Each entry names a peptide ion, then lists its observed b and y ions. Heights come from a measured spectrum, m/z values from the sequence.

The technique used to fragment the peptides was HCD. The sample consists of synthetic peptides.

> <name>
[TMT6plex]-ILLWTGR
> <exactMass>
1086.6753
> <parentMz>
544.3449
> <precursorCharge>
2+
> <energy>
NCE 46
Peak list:
175.119 ... 559 = y1
232.140 ... 150 = y2
260.137 ... 60 = y4²⁺
333.188 ... 130 = y3
343.254 ... 729 = b1
456.338 ... 999 = b2
519.267 ... 160 = y4
569.422 ... 589 = b3
632.352 ... 140 = y5
745.436 ... 210 = y6
755.502 ... 60 = b4
856.549 ... 10 = b5

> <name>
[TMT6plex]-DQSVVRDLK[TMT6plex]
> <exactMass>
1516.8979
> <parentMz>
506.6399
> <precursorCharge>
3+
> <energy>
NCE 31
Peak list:
245.184 ... 20 = y2²⁺
345.197 ... 589 = b1
376.276 ... 619 = y1
380.748 ... 50 = y4²⁺
430.282 ... 50 = y5²⁺
457.766 ... 310 = b6²⁺
473.256 ... 130 = b2
479.816 ... 50 = y6²⁺
489.360 ... 589 = y2
515.280 ... 549 = b7²⁺
523.332 ... 90 = y7²⁺
560.288 ... 480 = b3
571.822 ... 120 = b8²⁺
587.361 ... 999 = y8²⁺
604.387 ... 529 = y3
659.356 ... 609 = b4
758.425 ... 170 = b5
1029.553 ... 20 = b7

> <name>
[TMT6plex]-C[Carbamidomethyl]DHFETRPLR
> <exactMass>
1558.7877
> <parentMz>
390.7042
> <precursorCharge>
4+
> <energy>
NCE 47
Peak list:
175.119 ... 999 = y1
193.132 ... 80 = y3²⁺
271.182 ... 170 = y4²⁺
288.203 ... 200 = y2
321.647 ... 110 = b3²⁺
321.706 ... 220 = y5²⁺
352.530 ... 10 = y8³⁺
385.256 ... 699 = y3
390.201 ... 390 = b1
395.181 ... 10 = b4²⁺
459.702 ... 10 = b5²⁺
459.761 ... 90 = y7²⁺
505.228 ... 759 = b2
528.291 ... 10 = y8²⁺
642.287 ... 80 = b3
642.405 ... 10 = y5

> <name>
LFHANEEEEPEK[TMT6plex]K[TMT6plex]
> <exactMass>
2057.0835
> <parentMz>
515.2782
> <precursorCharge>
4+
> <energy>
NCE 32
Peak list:
320.548 ... 170 = y4³⁺
356.674 ... 10 = b6²⁺
367.270 ... 90 = y2²⁺
376.276 ... 70 = y1
398.219 ... 40 = b3
421.196 ... 20 = b7²⁺
431.792 ... 100 = y3²⁺
469.256 ... 30 = b4
480.318 ... 999 = y4²⁺
485.717 ... 10 = b8²⁺
544.839 ... 130 = y5²⁺
583.299 ... 30 = b5
609.361 ... 130 = y6²⁺
712.341 ... 80 = b6
841.384 ... 70 = b7
970.427 ... 80 = b8
1099.469 ... 20 = b9

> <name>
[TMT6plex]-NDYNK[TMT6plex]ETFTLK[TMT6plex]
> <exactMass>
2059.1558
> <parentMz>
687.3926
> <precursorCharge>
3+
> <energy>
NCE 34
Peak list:
344.213 ... 190 = b1
376.276 ... 719 = y1
459.240 ... 999 = b2
489.360 ... 300 = y2
547.306 ... 220 = b5²⁺
590.407 ... 350 = y3
611.827 ... 669 = b6²⁺
622.303 ... 150 = b3
662.351 ... 470 = b7²⁺
719.937 ... 200 = y8²⁺
735.885 ... 360 = b8²⁺
737.476 ... 360 = y4
786.409 ... 340 = b9²⁺
801.469 ... 839 = y9²⁺
838.524 ... 310 = y5
842.951 ... 190 = b10²⁺
858.982 ... 160 = y10²⁺
967.566 ... 170 = y6

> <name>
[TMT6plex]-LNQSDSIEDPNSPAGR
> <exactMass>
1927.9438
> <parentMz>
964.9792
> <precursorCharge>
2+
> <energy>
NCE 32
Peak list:
175.119 ... 30 = y1
343.254 ... 80 = b1
400.230 ... 40 = y4
457.297 ... 50 = b2
487.262 ... 20 = y5
585.356 ... 40 = b3
672.388 ... 20 = b4
698.358 ... 999 = y7
787.415 ... 150 = b5
813.385 ... 40 = y8
874.447 ... 40 = b6
942.428 ... 20 = y9
987.531 ... 30 = b7
1116.573 ... 50 = b8
1142.544 ... 70 = y11
1231.600 ... 380 = b9
1257.571 ... 10 = y12
1344.603 ... 20 = y13
1586.704 ... 20 = y15